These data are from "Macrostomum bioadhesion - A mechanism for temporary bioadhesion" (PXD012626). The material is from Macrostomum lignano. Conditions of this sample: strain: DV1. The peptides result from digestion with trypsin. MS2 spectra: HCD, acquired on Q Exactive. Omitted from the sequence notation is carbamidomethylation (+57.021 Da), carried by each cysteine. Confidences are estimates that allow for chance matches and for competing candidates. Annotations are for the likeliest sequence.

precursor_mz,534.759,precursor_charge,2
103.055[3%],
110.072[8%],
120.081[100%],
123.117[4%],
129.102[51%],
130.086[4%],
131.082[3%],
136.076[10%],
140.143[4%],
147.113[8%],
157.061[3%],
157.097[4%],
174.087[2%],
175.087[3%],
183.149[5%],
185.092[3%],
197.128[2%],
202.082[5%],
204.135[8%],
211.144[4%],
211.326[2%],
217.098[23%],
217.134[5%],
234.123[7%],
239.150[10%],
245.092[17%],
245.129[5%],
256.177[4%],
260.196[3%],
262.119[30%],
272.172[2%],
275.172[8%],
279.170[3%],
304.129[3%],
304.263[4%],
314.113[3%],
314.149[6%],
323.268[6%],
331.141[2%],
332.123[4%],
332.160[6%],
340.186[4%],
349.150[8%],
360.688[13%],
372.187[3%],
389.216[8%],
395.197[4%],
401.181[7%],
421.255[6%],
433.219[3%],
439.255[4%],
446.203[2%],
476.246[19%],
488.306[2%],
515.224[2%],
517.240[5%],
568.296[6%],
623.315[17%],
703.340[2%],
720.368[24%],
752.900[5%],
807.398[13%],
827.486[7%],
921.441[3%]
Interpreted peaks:
y1 +K	147.113
y2 +G	204.135
y3 +A	275.172
y4 +N	389.216
y5 +S	476.246
y6 +F	623.315
y7 +P	720.368
y7 2+	360.688
y8 +S	807.398
y9 +N	921.441
b2 +FN	262.119
b3 +S	349.150
b4 +P	446.203
y1-H2O	129.102
y1-NH3	130.086
y4-NH3	372.187
y7-NH3	703.340
y8-H2O 2+	395.197
b2-NH3	245.092
b3-H2O	331.141
b3-NH3	332.123
a2	234.123
internal SP-CO	157.097
internal NS-CO	174.087
internal SP	185.092
internal NS	202.082
internal PF-CO	217.134
internal PF	245.129
internal SPF-H2O	314.149
internal SPF	332.160
internal PFSNA	517.240
immonium F	120.081
Leading candidate: FNSPFSNAGK
Match confidence: 99%
Other candidates: none
Bond coverage: 9 of 9
Taxon: Macrostomum lignano
Neutral mass: 1067.503 Da